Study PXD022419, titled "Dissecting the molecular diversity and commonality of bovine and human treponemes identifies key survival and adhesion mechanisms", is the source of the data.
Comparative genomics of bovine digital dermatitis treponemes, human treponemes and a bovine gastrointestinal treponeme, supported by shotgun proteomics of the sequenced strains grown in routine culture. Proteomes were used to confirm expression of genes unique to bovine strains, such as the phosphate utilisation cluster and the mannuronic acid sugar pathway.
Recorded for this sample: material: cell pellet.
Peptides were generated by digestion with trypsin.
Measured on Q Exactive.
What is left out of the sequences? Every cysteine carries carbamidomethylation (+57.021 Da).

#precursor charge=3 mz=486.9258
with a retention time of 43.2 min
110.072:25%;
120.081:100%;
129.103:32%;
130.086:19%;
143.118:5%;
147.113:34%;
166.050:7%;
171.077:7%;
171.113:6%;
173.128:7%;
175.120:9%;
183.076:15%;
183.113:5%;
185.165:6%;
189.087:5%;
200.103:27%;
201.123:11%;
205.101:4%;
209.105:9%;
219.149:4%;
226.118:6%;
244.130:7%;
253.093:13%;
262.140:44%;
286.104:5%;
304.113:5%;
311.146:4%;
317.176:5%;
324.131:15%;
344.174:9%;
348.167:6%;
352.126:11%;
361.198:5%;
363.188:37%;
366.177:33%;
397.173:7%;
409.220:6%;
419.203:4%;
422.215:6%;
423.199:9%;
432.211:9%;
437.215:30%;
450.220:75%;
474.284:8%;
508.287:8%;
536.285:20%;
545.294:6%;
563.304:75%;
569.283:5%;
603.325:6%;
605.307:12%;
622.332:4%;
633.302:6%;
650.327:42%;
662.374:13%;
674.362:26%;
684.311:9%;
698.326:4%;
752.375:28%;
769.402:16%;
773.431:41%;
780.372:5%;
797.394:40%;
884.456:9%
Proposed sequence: IDHAVNFVISTDK (prob. 99%)
Molecular formula: C65H103N17O21 | Monoisotopic mass: 1457.7514 Da | Error: +2.8 ppm | Backbone bonds with an ion: 10 of 12 | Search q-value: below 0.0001 | Observed mass: 1457.756 Da
Matched peaks: Imm-H (110.072) | Imm-F (120.081) | y1-H2O+ (129.103) | y1-NH3+ (130.086) | internal-AV-CO (143.118) | y1+ (147.113) | internal-ST-H2O (171.077) | internal-AV (171.113) | internal-ST (189.087) | a2+ (201.123) | internal-HA (209.105) | y2-H2O+ (244.130) | internal-DH (253.093) | y2+ (262.140) | internal-STD-H2O (286.104) | internal-STD (304.113) | internal-DHA (324.131) | b3-H2O+ (348.167) | y3+ (363.188) | b3+ (366.177) | a4+ (409.220) | b4-H2O+ (419.203) | internal-HAVN (422.215) | internal-DHAV (423.199) | y4-H2O+ (432.211) | b4+ (437.215) | y4+ (450.220) | a5+ (508.287) | b5+ (536.285) | y5-H2O+ (545.294) | y5+ (563.304) | a6+ (622.332) | b6-NH3+ (633.302) | b6+ (650.327) | y6+ (662.374) | a7+ (769.402) | b7-NH3+ (780.372) | b7+ (797.394)
Looks chimeric with: AQVAEIWR [z=2] - y1+ (175.120) | b2+ (200.103) | y2+ (361.198) | y3+ (474.284) | y4+ (603.325) | y5+ (674.362) | y6+ (773.431)